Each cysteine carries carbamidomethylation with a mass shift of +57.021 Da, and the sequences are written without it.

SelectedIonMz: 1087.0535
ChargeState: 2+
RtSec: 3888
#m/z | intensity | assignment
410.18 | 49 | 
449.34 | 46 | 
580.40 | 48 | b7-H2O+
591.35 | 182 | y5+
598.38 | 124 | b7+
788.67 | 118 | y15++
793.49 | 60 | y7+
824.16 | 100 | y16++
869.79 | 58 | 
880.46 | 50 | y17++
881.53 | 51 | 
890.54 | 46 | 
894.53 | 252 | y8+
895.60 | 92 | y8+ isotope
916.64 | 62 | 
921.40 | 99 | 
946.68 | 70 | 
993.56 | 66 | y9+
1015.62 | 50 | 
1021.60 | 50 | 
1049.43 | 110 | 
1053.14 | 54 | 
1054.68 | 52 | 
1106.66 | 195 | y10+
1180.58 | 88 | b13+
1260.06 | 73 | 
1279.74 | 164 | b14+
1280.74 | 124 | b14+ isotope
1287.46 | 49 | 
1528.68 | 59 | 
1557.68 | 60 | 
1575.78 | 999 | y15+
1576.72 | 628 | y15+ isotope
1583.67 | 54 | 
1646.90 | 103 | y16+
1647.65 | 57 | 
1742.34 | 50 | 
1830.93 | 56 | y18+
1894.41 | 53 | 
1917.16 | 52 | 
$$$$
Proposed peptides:
#1 DGGIALAPGDTVLVTSDPAFEK (90%)
PTMs: none
Precursor error: -1.2 ppm
Backbone bonds with an ion: 9 of 21
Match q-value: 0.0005
Protein: Pyruvate kinase (TCDM_00417, V5C1M1)
Protein's organism: Trypanosoma cruzi
Observed mass: 2172.092 Da
Order not fixed by the main ion series: D1-I4, P8-V12, S16-D17, P18-K22

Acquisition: Sample species: Trypanosoma cruzi Dm28c. Recorded for this sample: strain: Dm28c; genotype: wild type. Proteins were proteolysed with trypsin. Mass spectrometer: LTQ Orbitrap XL ETD. Fragment m/z values are accurate only to about 0.5.